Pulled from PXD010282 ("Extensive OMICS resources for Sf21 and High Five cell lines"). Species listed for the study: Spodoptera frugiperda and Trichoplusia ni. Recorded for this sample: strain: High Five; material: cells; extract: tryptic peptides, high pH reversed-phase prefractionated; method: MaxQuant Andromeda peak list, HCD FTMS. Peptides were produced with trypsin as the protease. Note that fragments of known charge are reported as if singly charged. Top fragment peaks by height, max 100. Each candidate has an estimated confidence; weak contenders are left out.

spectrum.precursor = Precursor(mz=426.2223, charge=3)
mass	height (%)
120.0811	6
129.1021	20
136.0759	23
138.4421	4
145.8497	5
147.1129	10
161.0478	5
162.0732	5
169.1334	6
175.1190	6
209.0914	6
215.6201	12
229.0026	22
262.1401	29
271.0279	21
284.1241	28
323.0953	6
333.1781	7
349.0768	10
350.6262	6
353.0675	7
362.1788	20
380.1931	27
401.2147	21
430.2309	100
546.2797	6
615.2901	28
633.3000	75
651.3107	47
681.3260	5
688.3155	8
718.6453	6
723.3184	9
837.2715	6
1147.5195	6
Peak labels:
430.2309	y4
633.3000	b6-H2O
651.3107	b6
262.1401	y2
284.1241	internal PAD
380.1931	b3
129.1021	y1-H2O
362.1788	b3-H2O
215.6201	y4++
147.1129	y1
333.1781	y3
Matches:
1) ELHPSSPVPADK - 0.99
Modified residues: none
Chemical formula: C56H89N15O19
Mass error: -0.7 ppm
Matched intensity: 62%
Bonds covered: 6 of 11
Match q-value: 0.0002
Protein match: nicotinamidase (LOC113501675, A0A7E5WDC1)
Location: 186-197
Precursor neutral mass: 1275.645 Da
Order not shown by the fragments: E1-H3, P4-S6, P7-V8